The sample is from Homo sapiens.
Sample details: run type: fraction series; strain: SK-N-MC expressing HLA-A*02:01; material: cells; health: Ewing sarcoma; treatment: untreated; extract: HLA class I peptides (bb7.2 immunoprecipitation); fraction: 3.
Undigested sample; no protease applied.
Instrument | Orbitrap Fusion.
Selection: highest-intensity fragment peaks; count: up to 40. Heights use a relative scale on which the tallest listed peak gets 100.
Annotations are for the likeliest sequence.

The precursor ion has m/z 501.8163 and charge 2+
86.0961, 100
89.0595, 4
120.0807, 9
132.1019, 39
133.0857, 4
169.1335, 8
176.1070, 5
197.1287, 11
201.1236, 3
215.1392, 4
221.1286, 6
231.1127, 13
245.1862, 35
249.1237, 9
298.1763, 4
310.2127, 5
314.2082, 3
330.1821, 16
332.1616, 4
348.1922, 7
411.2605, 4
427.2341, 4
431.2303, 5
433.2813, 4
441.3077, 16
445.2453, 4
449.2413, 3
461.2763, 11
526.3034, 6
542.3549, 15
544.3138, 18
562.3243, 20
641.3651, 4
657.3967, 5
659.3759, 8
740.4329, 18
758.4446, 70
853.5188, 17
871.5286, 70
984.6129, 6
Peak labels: 132.10 [y1 +L], 245.19 [y2 +L], 441.31 [y4 +PV], 542.35 [y5 +T], 249.12 [b2 +FT], 348.19 [b3 +V], 461.28 [b4 +I], 562.32 [b5 +T], 659.38 [b6 +P], 758.44 [b7 +V], 871.53 [b8 +L], 231.11 [b2-H2O], 330.18 [b3-H2O], 544.31 [b5-H2O], 641.37 [b6-H2O], 740.43 [b7-H2O], 853.52 [b8-H2O], 221.13 [a2], 433.28 [a4], 169.13 [int PV-CO], 197.13 [int PV], 201.12 [int TV], 215.14 [int IT], 298.18 [int TPV], 310.21 [int PVL], 314.21 [int TVI], 411.26 [int VITP], 86.10 [immonium L/I], 120.08 [immonium F]
Rank 1: FTVITPVLL
Chance of being right: 99%
Formula: C50H83N9O12; Calculated monoisotopic mass: 1001.6161 Da; Explained intensity: 92%; Bond coverage: 7 of 8; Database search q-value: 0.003; Protein's organism: Homo sapiens; Residues whose order the peaks leave open: F1-T2